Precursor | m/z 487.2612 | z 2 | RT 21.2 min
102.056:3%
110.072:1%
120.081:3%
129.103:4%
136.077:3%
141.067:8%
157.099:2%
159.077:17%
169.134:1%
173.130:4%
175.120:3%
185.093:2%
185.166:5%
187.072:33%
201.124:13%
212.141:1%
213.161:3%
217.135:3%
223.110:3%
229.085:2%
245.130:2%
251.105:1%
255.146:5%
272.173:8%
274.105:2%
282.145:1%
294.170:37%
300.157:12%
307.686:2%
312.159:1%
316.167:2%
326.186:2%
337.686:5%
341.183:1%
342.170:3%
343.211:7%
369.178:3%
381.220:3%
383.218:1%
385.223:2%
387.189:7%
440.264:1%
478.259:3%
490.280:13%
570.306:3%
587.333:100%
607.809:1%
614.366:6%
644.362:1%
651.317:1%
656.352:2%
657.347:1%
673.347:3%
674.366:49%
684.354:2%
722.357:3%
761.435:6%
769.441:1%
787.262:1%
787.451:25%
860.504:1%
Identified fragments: 175.120 y1 | 272.173 y2 | 343.211 y3 | 490.280 y4 | 587.333 y5 | 294.170 y5²⁺ | 674.366 y6 | 337.686 y6²⁺ | 787.451 y7 | 187.072 b2 | 300.157 b3 | 387.189 b4 | 255.146 y2-NH3 | 326.186 y3-NH3 | 570.306 y5-NH3 | 656.352 y6-H2O | 769.441 y7-H2O | 385.223 y7-H2O²⁺ | 282.145 b3-H2O | 369.178 b4-H2O | 159.077 a2 | 478.259 parent-H2O²⁺ | 157.099 int SP-CO | 173.130 int LS-CO | 185.093 int SP | 201.124 int LS | 217.135 int PF-CO | 245.130 int PF | 316.167 int PFA | 102.056 imm. E | 120.081 imm. F
Top hit: GELSPFAPR [0.99]
Modifications: none
Chemical formula: C44H68N12O13
Monoisotopic mass: 972.5029 Da
Matched intensity: 84%
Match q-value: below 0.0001
From protein: Polyribonucleotide nucleotidyltransferase (pnp, A0A8S0WH99)
Position in protein: 551-559
Organism: Acididesulfobacillus acetoxydans

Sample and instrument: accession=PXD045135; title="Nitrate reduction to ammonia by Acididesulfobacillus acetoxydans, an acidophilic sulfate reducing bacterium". Sample source (organism): Acididesulfobacillus acetoxydans. Recorded for this sample: strain: DSM 29876; material: cells; medium: anoxic basal medium with glycerol and yeast extract; time: mid-exponential phase; treatment: sulfate as electron acceptor (20 mM sulfate). Proteolysis was carried out with trypsin. The instrument in this experiment was Orbitrap Exploris 480; ions were fragmented by HCD.